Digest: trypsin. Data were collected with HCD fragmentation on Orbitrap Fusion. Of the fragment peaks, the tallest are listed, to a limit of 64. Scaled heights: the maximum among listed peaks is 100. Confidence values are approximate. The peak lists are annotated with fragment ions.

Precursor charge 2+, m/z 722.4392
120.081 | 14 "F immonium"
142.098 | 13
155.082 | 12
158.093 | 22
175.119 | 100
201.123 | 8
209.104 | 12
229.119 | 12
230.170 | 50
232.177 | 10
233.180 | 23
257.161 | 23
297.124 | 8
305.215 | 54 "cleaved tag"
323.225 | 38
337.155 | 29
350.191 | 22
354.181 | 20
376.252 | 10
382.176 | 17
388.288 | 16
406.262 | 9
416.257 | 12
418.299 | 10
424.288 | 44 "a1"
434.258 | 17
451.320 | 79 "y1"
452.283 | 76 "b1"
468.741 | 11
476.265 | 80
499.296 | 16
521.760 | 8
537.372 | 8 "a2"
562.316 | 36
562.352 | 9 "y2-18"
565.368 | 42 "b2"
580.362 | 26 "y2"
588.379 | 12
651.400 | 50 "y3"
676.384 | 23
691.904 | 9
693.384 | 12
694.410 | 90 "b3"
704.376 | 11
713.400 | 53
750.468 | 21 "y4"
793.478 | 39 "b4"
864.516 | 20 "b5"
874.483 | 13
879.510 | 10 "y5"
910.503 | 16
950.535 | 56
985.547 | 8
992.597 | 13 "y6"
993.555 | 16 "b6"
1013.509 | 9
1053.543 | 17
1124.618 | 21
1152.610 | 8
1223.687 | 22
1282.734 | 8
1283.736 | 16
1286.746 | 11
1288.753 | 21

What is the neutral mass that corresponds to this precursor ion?
Neutral mass = 2 × (m/z − 1.00728) = 1442.864 Da.

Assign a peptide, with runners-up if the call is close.
[TMTpro]-FLEVAEK[TMTpro] (confident, 99%)

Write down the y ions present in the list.
y1, y2, y3, y4, y5 and y6.

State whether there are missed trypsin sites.
None present.

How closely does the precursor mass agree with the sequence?
That is an error of +0.6 ppm, since the calculated m/z is 722.4388.